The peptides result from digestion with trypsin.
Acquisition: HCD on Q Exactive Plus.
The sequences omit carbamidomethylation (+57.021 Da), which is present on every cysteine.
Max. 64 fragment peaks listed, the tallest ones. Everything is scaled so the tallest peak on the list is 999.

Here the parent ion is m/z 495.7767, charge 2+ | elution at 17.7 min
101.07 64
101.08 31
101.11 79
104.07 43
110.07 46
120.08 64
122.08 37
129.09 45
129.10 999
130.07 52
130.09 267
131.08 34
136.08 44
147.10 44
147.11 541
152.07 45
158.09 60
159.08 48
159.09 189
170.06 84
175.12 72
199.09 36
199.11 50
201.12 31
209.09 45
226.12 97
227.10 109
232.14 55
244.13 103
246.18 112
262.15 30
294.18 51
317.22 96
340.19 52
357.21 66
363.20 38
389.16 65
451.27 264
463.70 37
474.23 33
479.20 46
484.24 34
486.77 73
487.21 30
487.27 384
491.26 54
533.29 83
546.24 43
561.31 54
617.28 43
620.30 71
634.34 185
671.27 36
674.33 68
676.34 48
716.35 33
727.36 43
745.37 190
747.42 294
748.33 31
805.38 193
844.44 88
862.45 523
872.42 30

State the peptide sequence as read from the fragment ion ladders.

The neutral mass calculated from the precursor m/z 495.7767 and charge 2+ is 989.539 Da.

The y series is read from the C-terminus and starts from water plus a proton (19.018):
y1 147.11: +128.09 = K
y2 246.18: +99.07 = V
y3 317.22: +71.04 = A
y5 533.29: +216.07 = a mass that would fit D + T, or E + S
y6 634.34: +101.05 = T
y7 747.42: +113.08 = L/I
y8 862.45: +115.03 = D
Beyond the last y ion, up to the whole peptide (MH+): 128.10 = K

b series (read from the N-terminus; start 1.007, a proton):
b2 244.13: +243.12 = a mass that would fit D + K, or R + S
b(n) 674.33: +430.20 = a stretch that the mass alone does not identify
b(n) 745.37: +71.04 = A
b(n) 844.44: +99.07 = V
Step from the final b ion to the whole peptide (MH+ - H2O): 128.10 = K

Combined: KDLT[216.07]AVK. These steps give only the mass of each gap. Any L could be I.

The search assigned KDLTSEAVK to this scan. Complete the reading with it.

216.07: SE, 216.075 by calculation
The peptide's calculated mass is 989.539 Da.

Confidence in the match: near certain
Fragment matches:
147.11	y1
246.18	y2
317.22	y3
533.29	y5
634.34	y6
747.42	y7
862.45	y8
244.13	b2
674.33	b6
745.37	b7
844.44	b8
129.10	y1-H2O
130.09	y1-NH3
226.12	b2-H2O
227.10	b2-NH3
340.19	b3-NH3
727.36	b7-H2O
101.11	a1
486.77	precursor-H2O(2+)
487.27	precursor-NH3(2+)
389.16	internal TSEA
Probable co-eluting peptide: WGQEQTSR (2+), giving y1 175.12, y2 262.15, y3 363.20, y4 491.26, y5 620.30, y7 805.38